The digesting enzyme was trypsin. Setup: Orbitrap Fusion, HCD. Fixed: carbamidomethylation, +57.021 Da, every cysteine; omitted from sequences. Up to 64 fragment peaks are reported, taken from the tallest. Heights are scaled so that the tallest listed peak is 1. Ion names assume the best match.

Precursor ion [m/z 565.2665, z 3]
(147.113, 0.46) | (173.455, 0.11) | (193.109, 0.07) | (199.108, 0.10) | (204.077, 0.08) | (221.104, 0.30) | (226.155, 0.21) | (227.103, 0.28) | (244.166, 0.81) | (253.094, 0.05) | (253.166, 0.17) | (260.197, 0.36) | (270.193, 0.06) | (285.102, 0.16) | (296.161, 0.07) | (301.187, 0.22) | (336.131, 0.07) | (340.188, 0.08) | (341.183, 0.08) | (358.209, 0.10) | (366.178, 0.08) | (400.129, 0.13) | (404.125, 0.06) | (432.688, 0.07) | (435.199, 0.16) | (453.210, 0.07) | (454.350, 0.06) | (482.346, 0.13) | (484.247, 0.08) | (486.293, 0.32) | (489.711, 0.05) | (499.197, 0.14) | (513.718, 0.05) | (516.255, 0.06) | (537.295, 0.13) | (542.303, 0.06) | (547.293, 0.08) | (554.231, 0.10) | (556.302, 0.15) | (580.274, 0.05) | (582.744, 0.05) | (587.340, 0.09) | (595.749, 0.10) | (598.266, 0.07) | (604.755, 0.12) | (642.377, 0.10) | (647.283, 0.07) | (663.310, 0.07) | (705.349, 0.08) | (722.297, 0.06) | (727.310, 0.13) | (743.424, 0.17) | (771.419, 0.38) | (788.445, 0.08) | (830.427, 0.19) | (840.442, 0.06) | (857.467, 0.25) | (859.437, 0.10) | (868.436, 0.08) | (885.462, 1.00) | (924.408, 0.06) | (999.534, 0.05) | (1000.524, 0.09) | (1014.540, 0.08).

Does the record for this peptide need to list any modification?
Yes, it has oxidation on M1.

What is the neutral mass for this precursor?
That works out to 1692.778 Da: (m/z − 1.00728) × 3.

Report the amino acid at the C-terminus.
It is lysine (K).

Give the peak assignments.
y1 147.113 | y2 260.197 | y4 486.293 | y5 587.340 | y7 830.427 | y8++ 484.247 | y12++ 705.349 | y13+++ 516.255 | b2 285.102 | b3 400.129 | b4 499.197 | b5 598.266 | b6 727.310 | b7++ 432.688 | b8++ 489.711 | b9++ 554.231 | b10++ 604.755 | b2-CH4SO 221.104 | b3-CH4SO 336.131 | b4-CH4SO 435.199 | b6-CH4SO 663.310 | b10-H2O++ 595.749 | internal PEL 340.188 | internal VEH 366.178

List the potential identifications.
M[Oxidation]HDVVEHNETPELK
Posterior probability: 0.99
Probable second peptide in the scan: IRVICENPK (2+, m/z 564.81): y2 244.166 | b2 270.193 | y3 358.209 | b4 482.346 | b5 642.377 | y5 647.283 | b6 771.419 | y7 859.437 | b7 885.462